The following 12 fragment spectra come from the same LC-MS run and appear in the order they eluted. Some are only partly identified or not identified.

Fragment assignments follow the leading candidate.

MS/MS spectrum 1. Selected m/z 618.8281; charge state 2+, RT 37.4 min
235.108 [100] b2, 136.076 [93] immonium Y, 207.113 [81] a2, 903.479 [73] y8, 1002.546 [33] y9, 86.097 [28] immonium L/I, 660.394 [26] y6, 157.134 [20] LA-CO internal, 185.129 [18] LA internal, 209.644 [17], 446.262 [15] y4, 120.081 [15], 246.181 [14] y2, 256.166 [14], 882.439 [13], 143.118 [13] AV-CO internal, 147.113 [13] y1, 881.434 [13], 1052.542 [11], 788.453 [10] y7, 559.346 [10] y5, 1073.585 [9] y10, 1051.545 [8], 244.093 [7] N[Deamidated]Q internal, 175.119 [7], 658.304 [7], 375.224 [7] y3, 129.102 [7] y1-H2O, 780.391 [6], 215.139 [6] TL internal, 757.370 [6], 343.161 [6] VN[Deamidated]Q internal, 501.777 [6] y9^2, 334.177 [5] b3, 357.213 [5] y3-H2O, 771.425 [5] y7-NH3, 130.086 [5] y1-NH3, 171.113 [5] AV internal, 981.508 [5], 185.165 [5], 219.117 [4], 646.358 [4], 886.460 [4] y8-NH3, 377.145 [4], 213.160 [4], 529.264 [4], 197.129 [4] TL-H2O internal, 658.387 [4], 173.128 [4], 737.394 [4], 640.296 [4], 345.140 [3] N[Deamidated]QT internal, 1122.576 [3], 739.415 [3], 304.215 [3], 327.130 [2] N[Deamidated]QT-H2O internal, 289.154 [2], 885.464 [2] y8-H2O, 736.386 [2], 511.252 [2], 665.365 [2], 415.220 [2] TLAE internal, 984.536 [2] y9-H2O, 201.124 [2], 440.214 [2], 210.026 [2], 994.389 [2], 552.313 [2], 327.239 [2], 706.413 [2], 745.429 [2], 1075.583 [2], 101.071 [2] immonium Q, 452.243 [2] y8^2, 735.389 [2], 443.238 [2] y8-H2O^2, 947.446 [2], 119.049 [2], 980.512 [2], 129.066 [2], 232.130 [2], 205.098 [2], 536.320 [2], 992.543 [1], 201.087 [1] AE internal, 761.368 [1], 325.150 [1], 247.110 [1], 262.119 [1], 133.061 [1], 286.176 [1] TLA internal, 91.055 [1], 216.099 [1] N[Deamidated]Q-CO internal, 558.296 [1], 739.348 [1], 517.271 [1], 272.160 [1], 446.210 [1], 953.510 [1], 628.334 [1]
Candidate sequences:
  YAVN[Deamidated]QTLAEVK (99%)
Modified residues: deamidation on N4; Molecular formula: C55H89N13O19; Calculated monoisotopic mass: 1235.6398 Da; Organism: Synechocystis sp.; Measured neutral mass: 1235.642 Da

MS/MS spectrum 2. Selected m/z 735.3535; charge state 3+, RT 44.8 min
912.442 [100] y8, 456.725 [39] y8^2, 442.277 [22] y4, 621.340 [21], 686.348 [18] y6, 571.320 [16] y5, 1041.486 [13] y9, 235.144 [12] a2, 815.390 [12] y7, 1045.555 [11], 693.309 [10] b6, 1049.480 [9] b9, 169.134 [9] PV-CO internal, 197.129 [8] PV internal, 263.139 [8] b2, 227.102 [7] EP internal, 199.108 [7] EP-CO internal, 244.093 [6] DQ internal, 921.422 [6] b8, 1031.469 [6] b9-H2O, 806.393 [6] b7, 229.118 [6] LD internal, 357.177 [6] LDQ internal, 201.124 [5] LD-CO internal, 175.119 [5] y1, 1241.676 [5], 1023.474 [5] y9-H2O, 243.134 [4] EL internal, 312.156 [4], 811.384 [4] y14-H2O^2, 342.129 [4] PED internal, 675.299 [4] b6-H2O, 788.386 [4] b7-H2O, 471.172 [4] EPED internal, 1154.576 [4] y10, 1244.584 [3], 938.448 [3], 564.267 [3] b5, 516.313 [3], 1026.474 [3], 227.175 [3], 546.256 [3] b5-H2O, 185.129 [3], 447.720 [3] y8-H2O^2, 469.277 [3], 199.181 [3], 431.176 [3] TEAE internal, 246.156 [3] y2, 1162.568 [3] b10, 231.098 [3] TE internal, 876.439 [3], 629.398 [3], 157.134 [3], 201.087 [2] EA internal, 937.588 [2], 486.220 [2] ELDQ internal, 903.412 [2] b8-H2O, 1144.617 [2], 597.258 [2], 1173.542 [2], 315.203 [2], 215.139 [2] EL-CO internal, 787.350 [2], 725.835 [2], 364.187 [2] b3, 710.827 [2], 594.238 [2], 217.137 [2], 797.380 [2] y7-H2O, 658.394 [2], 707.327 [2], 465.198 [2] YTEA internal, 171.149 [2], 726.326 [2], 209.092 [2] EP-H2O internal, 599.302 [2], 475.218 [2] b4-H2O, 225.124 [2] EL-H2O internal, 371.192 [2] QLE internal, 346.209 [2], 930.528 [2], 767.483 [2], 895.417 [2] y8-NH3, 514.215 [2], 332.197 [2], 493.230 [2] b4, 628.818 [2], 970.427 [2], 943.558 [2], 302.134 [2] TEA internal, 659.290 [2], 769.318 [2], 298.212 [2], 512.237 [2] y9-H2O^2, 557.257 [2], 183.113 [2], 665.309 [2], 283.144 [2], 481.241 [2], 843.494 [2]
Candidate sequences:
  VYTEAELDQLEPEDEPVAR at M+1 (99%)
Modified residues: none; Molecular formula: C95H147N23O37; Calculated monoisotopic mass: 2202.0328 Da; Organism: Synechocystis sp.; Measured neutral mass: 2203.039 Da (M+1 peak)

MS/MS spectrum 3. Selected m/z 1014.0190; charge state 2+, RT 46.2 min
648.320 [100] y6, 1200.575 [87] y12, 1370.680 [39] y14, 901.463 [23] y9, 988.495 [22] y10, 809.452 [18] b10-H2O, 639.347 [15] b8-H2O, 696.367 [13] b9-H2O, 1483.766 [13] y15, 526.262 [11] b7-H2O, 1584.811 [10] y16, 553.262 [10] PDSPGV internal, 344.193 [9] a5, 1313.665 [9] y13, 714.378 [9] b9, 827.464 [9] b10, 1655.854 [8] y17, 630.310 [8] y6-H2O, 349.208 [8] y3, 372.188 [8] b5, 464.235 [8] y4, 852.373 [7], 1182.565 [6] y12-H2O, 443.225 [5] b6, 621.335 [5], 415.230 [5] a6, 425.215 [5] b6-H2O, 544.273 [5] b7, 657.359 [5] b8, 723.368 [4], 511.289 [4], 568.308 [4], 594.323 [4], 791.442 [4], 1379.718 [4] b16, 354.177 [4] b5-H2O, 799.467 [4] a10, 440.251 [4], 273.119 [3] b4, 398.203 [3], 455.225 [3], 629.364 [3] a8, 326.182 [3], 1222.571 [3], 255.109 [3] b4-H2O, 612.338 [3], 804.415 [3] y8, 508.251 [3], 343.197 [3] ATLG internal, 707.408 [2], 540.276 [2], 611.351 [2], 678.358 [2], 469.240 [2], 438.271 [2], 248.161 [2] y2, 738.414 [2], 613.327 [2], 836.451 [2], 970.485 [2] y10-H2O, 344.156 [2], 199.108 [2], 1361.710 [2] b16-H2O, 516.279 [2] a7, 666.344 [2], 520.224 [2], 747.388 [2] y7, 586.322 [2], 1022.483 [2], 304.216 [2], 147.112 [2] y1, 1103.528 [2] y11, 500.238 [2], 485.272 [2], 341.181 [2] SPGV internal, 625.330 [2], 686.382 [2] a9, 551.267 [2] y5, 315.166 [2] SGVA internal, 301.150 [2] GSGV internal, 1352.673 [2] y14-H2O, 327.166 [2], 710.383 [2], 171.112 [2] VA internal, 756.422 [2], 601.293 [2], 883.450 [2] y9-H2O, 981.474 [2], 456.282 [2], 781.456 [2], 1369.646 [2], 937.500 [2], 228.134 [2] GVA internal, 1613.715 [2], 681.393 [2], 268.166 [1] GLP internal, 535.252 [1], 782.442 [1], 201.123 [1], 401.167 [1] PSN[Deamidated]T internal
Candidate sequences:
  AGSGVATLGLPDSPGVPSN[Deamidated]TTK (99%)
Modified residues: deamidation on N19; Molecular formula: C86H143N23O33; Calculated monoisotopic mass: 2026.0219 Da; Organism: Synechocystis sp.; Measured neutral mass: 2026.023 Da

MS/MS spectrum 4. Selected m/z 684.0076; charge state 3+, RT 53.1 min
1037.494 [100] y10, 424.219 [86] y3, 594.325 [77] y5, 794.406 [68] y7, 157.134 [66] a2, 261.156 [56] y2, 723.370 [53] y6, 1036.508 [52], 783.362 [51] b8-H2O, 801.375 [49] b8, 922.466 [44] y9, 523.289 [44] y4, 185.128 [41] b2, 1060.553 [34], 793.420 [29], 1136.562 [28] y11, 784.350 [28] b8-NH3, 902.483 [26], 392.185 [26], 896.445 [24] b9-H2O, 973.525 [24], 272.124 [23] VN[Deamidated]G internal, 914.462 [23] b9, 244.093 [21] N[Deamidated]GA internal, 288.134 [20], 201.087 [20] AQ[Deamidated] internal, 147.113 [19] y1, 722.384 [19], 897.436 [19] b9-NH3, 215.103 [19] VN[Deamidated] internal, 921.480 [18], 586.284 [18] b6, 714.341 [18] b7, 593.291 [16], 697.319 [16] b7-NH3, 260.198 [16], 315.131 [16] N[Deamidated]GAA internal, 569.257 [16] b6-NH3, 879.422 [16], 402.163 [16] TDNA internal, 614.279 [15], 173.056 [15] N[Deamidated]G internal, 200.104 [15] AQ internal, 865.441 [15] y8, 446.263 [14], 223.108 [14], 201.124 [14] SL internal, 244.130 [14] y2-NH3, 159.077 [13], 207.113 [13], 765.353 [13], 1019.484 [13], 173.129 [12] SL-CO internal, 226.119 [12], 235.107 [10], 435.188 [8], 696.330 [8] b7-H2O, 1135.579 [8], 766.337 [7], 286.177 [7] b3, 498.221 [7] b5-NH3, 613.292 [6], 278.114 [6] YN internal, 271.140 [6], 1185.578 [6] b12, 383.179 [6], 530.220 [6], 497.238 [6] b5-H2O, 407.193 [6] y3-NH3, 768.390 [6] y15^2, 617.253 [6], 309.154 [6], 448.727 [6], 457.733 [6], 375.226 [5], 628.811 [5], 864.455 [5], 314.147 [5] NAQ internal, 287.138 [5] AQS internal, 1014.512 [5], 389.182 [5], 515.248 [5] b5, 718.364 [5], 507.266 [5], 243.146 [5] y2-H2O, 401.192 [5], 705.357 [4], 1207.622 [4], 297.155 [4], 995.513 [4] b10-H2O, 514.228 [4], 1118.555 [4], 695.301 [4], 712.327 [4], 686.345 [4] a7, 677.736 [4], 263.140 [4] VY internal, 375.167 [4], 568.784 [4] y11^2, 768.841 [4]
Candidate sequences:
  ALTDNAQSLVN[Deamidated]GAAQ[Deamidated]AVYNK (95%)
Modified residues: deamidation on N11 and deamidation on Q15; Molecular formula: C87H140N24O33; Calculated monoisotopic mass: 2049.0015 Da; Organism: Synechocystis sp.; Measured neutral mass: 2049.001 Da

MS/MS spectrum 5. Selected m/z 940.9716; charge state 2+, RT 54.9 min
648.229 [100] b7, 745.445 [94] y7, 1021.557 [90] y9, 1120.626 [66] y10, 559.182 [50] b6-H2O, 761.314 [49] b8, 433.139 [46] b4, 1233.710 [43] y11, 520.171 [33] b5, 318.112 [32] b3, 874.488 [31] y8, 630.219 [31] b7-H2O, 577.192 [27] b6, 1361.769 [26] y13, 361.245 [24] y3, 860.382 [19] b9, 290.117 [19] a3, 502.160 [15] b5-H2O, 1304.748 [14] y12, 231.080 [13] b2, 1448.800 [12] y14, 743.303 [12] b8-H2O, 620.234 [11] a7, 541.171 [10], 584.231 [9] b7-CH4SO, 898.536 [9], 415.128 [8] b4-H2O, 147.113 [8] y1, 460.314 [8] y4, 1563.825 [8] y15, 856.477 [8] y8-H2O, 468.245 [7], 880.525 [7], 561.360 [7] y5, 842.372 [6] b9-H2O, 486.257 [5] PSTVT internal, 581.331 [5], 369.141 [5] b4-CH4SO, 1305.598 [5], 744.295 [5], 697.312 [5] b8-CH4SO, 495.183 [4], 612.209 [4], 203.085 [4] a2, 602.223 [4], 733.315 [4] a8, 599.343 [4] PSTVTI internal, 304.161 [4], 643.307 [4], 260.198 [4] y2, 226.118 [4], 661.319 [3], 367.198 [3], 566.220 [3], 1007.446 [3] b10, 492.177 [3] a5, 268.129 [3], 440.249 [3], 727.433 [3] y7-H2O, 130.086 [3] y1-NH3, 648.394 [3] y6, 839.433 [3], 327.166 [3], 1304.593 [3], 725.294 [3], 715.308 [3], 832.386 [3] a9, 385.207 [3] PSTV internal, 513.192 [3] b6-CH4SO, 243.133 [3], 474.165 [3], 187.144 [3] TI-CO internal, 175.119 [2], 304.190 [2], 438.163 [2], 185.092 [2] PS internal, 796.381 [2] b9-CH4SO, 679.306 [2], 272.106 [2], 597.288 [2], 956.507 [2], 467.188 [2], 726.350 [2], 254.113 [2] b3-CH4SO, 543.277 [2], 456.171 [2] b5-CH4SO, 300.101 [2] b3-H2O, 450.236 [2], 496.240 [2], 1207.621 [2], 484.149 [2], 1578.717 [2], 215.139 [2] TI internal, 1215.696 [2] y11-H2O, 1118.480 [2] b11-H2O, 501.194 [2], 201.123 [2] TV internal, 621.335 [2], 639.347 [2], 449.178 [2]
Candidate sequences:
  [Delta:H(2)C(2)]-M[Oxidation]GSDSGALVFEPSTVTIK (70%)
Measured neutral mass: 1879.929 Da

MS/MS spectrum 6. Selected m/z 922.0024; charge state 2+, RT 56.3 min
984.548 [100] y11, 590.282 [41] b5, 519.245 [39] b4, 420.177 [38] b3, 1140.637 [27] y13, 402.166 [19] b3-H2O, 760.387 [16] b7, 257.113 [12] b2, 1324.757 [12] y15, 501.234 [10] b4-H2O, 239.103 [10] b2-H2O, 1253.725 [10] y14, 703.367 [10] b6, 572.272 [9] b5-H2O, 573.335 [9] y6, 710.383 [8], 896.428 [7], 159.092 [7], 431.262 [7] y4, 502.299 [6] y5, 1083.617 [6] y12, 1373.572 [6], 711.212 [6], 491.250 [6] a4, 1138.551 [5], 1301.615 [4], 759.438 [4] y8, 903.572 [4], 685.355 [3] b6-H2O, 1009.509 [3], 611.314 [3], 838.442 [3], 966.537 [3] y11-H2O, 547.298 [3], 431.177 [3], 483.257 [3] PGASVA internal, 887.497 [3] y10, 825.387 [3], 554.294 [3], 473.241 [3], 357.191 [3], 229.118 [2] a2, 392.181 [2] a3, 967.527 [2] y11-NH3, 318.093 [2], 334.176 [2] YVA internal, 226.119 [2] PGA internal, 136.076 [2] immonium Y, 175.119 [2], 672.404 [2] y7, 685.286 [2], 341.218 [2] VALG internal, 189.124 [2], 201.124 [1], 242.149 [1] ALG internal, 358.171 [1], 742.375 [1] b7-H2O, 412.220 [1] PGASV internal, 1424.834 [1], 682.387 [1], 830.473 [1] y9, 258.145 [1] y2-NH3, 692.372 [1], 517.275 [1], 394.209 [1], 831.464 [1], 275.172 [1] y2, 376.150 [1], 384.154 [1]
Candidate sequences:
  [Delta:H(2)C(2)]-ETYVALGVPGASVAAGVQK (90%)
Modified residues: an acetaldehyde adduct on the N-terminus; Calculated monoisotopic mass: 1841.9887 Da; Organism: Synechocystis sp.; Measured neutral mass: 1841.990 Da

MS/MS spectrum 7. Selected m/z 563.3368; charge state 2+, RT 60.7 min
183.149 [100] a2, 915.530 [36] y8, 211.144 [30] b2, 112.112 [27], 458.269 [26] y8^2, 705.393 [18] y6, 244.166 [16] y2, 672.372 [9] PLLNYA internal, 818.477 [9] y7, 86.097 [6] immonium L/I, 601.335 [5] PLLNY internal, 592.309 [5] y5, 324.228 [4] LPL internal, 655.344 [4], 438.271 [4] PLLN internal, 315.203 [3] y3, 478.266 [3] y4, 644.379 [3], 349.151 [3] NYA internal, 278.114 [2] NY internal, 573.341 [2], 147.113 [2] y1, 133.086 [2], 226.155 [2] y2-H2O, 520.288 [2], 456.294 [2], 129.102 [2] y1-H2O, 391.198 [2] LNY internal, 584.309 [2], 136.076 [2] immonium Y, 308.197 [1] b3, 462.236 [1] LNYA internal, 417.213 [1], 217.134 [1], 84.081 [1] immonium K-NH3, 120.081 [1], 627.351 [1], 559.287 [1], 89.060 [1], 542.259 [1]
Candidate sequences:
  [Delta:H(2)C(2)]-ALPLLNYAPK (80%)
Measured neutral mass: 1124.659 Da

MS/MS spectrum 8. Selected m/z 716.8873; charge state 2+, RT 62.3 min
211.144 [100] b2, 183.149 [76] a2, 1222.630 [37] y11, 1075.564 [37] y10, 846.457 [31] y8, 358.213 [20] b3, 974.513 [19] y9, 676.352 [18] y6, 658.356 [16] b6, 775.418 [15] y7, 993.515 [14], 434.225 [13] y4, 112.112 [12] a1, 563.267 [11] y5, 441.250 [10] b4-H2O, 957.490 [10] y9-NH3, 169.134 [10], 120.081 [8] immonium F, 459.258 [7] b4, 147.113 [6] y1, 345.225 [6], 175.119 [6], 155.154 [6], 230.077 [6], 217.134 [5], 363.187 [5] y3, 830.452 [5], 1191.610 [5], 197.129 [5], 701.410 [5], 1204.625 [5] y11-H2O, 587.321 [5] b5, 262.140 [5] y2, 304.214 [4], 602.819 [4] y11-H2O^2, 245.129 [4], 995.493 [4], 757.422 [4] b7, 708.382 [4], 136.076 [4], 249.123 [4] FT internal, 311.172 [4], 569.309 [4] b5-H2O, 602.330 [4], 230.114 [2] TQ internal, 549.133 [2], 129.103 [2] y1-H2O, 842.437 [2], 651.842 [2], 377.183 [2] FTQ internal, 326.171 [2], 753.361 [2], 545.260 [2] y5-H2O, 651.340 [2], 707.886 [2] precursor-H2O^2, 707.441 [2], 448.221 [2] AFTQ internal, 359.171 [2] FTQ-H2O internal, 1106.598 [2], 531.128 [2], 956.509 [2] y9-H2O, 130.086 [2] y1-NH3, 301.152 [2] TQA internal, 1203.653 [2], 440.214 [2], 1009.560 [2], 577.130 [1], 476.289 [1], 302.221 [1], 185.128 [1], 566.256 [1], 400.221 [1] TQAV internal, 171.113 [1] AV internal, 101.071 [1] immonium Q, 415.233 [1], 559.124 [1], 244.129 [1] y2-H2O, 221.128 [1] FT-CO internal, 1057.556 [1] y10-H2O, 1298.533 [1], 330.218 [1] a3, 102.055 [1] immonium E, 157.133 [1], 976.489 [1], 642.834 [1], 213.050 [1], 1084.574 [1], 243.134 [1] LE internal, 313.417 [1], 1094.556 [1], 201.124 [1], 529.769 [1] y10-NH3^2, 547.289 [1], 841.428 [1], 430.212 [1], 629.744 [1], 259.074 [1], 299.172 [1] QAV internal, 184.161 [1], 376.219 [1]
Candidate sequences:
  [Delta:H(2)C(2)]-LAFTQAVLEATDK (85%)
Modified residues: an acetaldehyde adduct on the N-terminus; Calculated monoisotopic mass: 1431.7609 Da; Organism: Synechocystis sp.; Measured neutral mass: 1431.760 Da

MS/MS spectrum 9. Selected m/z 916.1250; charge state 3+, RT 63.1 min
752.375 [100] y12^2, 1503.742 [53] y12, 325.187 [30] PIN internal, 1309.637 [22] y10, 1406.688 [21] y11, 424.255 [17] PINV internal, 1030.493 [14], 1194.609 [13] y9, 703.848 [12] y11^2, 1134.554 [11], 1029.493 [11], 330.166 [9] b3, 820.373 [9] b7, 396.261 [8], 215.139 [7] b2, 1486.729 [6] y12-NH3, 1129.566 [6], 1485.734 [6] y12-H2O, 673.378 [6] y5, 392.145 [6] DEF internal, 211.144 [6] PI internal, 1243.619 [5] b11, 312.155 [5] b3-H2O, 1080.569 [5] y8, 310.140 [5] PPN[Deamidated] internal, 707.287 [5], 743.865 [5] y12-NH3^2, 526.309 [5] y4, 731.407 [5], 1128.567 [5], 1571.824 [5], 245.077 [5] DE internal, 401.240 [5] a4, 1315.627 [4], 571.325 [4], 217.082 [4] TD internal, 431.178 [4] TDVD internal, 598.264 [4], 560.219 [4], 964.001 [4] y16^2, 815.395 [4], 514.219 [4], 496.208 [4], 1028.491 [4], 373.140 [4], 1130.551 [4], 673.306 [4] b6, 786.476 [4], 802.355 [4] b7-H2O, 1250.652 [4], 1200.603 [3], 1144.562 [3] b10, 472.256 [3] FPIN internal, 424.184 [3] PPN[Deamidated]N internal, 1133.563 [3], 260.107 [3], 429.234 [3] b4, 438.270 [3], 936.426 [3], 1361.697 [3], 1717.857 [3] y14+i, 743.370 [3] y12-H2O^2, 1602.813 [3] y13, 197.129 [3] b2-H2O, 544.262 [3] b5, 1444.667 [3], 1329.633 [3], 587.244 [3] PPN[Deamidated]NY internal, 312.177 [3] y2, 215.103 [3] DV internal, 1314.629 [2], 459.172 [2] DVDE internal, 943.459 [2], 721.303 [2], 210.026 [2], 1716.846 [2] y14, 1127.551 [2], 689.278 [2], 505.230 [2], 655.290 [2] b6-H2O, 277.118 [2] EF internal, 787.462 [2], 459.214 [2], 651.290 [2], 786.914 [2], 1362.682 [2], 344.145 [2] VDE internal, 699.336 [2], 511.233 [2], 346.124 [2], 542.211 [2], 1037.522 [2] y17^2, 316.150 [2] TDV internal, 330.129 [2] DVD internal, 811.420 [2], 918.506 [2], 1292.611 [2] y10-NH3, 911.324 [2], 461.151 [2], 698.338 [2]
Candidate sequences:
  ITDVDEFPINVPPN[Deamidated]NYMLFTLHR (95%)
Modified residues: deamidation on N14; Molecular formula: C126H188N30O37S; Calculated monoisotopic mass: 2745.3472 Da; Organism: Synechocystis sp.; Measured neutral mass: 2745.353 Da

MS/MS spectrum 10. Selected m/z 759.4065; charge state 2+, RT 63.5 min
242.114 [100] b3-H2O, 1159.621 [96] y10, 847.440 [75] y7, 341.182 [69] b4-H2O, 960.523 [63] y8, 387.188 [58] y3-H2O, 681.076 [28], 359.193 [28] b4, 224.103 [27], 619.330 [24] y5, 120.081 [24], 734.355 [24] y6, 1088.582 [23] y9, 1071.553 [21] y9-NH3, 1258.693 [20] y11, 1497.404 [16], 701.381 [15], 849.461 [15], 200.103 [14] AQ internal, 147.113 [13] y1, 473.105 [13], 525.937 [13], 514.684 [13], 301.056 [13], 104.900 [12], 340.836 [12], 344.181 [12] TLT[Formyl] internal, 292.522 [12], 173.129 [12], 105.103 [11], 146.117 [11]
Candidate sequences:
  ASTVAQIIDTLT[Formyl]EK (50%)
  ASTVAQIIDT[Formyl]LTEK (40%)
The site of the modification is ambiguous.
Organism: Synechocystis sp.; Measured neutral mass: 1516.798 Da

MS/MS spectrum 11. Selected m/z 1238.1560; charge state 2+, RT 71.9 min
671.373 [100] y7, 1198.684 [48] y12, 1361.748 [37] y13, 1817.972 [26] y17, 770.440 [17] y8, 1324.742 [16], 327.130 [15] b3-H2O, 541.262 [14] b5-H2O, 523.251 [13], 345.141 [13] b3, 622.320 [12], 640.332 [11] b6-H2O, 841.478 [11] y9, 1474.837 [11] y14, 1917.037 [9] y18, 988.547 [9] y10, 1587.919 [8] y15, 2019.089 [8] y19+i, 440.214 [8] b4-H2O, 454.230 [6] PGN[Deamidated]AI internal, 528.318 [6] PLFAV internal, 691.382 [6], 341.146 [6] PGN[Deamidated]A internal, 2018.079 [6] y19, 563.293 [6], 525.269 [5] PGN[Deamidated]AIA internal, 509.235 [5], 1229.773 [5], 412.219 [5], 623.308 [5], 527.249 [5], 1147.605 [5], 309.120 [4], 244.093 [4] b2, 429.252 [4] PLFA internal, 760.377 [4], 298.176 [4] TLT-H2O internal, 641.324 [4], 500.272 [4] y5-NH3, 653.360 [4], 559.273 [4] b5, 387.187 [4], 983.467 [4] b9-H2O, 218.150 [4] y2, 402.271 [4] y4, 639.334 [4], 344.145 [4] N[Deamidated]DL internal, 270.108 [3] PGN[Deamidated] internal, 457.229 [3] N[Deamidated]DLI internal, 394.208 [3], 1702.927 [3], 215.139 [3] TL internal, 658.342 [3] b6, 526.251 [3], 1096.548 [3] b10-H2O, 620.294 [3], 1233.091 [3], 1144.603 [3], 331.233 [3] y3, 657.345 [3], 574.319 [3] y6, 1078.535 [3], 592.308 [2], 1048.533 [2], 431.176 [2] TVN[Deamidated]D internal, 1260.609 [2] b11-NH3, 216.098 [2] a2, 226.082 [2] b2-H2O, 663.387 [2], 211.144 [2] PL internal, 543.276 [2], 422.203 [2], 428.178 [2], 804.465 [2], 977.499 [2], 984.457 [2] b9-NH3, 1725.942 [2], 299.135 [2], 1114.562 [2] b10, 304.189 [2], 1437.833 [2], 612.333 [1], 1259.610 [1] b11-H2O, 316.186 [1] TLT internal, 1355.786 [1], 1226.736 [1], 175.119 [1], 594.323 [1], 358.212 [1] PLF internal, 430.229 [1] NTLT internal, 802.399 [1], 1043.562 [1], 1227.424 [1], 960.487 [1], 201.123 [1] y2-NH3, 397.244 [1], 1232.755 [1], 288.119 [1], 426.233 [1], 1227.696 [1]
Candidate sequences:
  ENTLTVN[Deamidated]DLIYPLFAVPGN[Deamidated]AIAK (99%)
Modified residues: deamidation on N7 and deamidation on N19; Molecular formula: C114H179N25O36; Calculated monoisotopic mass: 2474.2945 Da; Organism: Synechocystis sp.; Measured neutral mass: 2474.297 Da

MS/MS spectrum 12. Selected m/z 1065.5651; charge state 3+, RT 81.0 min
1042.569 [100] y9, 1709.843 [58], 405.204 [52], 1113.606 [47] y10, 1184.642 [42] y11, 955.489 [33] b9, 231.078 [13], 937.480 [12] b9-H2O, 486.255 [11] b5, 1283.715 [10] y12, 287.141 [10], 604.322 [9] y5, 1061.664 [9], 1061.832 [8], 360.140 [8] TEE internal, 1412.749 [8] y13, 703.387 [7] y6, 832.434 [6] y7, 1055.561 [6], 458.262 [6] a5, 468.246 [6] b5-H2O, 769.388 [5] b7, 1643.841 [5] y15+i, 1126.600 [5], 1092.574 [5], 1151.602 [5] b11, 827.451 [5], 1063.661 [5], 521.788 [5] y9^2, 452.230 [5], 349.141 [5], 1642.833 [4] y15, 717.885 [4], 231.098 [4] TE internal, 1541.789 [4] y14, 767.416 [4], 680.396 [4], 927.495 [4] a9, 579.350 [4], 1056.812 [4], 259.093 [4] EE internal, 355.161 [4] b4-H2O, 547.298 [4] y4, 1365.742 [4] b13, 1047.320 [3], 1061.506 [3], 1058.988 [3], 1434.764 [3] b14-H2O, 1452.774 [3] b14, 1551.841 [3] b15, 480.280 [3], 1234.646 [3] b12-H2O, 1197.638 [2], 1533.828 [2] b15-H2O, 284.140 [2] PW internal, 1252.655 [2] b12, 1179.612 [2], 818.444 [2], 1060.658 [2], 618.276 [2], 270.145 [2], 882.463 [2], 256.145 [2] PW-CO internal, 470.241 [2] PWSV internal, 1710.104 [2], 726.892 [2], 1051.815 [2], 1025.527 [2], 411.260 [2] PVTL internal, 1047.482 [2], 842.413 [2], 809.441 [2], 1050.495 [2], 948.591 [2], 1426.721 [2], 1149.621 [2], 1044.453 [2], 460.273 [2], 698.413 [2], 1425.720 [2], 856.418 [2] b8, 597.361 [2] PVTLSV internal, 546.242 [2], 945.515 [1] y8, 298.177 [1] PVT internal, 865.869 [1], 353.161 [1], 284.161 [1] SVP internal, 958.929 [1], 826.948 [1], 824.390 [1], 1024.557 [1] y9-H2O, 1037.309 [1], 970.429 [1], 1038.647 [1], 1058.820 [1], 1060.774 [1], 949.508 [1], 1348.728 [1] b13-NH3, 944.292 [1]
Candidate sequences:
  LSN[Deamidated]GLPWSVPVTLSVTEEVAAPLEVGSWVR at M+1 (90%)
Modified residues: deamidation on N3; Molecular formula: C146H229N35O45; Calculated monoisotopic mass: 3192.6707 Da; Organism: Synechocystis sp.; Measured neutral mass: 3193.673 Da (M+1 peak)

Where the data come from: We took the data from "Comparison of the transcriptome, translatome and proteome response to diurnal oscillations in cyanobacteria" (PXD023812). The sample originates from Synechocystis sp. PCC 6803 substr. GT-I. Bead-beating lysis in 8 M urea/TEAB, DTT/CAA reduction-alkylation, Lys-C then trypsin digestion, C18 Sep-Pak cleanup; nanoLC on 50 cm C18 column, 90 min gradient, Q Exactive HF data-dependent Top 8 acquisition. Sample conditions: strain: PCC 6803 substrain GT-I; material: cells; medium: BG-11; setting: turbidostat photobioreactor, artificial day-night light regime, 7% CO2. Digestion enzyme: trypsin. The fragmentation method was HCD, and the measurements were made on Q Exactive HF.